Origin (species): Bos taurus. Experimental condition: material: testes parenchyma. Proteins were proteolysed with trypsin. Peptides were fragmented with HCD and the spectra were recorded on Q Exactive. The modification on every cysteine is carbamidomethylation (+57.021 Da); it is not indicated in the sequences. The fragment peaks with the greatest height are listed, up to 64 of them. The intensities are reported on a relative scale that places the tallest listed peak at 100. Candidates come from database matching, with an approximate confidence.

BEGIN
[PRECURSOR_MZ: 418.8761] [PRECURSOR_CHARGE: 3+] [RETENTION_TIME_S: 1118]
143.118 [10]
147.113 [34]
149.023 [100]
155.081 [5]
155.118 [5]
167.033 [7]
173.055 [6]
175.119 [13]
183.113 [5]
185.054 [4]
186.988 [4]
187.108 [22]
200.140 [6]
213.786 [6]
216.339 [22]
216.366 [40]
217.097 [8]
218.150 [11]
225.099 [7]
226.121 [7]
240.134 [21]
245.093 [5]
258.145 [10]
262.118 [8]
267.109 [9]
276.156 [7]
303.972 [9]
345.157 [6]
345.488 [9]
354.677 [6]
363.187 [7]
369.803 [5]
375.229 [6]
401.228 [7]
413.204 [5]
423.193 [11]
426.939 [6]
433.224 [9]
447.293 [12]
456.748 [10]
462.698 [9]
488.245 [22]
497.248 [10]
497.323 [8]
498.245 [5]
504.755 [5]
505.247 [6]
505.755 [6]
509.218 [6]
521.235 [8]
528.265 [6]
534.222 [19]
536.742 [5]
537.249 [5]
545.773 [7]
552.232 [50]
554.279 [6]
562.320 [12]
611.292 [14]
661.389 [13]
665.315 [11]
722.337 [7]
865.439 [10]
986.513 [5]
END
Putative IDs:
  FNQGM(+15.99)VDTAKK - 0.98
Mods: oxidation on M5 | Calculated monoisotopic mass: 1253.6074 Da | Intensity explained: 21% | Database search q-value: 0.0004 | Source protein: Protein disulfide isomerase CRELD2 (CRELD2, Q2KIT5)
Peaks accounted for: 147.113 [y1], 245.093 [b2-NH3], 262.118 [b2], 401.228 [y8-CH4SO++], 413.204 [precursor-NH3+++], 433.224 [y8++], 447.293 [y4], 488.245 [y9-H2O++], 497.248 [y9++], 545.773 [y10-NH3++], 554.279 [y10++], 562.320 [y5], 661.389 [y6], 865.439 [y8]
Likely also present: DGLEM(+15.99)EK, 2+, precursor 419.19. Ions: 173.055 [b2], 276.156 [y2], 423.193 [y3], 552.232 [y4], 665.315 [y5], 722.337 [y6]